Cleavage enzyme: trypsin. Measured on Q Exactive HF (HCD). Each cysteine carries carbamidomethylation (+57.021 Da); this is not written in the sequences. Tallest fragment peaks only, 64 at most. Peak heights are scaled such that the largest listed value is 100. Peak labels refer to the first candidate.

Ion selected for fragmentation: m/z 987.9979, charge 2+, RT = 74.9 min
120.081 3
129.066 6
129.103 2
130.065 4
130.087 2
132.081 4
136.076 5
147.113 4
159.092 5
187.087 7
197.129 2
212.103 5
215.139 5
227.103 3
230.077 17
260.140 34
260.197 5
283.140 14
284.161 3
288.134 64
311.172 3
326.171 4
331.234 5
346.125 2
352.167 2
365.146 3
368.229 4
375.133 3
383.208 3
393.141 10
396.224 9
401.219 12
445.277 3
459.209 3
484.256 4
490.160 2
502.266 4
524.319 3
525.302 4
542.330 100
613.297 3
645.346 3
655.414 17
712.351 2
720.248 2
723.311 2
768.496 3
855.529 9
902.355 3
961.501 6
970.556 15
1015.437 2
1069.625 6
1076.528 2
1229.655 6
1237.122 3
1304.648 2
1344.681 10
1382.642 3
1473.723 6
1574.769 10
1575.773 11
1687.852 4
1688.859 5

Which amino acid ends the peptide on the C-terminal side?
Residue: lysine (K).

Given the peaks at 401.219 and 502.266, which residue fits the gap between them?
The residue matching the gap of 101.047 is threonine (T), residue mass 101.048.

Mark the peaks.
147.113 is y1, 260.197 is y2, 331.234 is y3, 445.277 is y4, 542.330 is y5, 655.414 is y6, 768.496 is y7, 855.529 is y8, 970.556 is y9, 1069.625 is y10, 1229.655 is y11, 1344.681 is y12, 1473.723 is y13, 1574.769 is y14, 1687.852 is y15, 288.134 is b2, 401.219 is b3, 502.266 is b4, 129.103 is y1-H2O, 130.087 is y1-NH3, 525.302 is y5-NH3, 383.208 is b3-H2O, 484.256 is b4-H2O, 613.297 is b5-H2O, 260.140 is a2, 197.129 is int. LT-H2O, 212.103 is int. PN, 215.139 is int. LT, 283.140 is int. PNA, 346.125 is int. TED, 375.133 is int. DCV, 396.224 is int. IPNA, 459.209 is int. LTED, 490.160 is int. DCVD, 159.092 is imm W, 1575.773 is y14 M+1, 1688.859 is y15 M+1

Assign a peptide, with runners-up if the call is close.
1. TWLTEDCVDSIIPNALK: 0.99

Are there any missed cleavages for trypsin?
There are none.

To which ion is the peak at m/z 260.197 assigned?
Ion y2 is the peak at m/z 260.197: the last 2 residues (LK), charge 1+.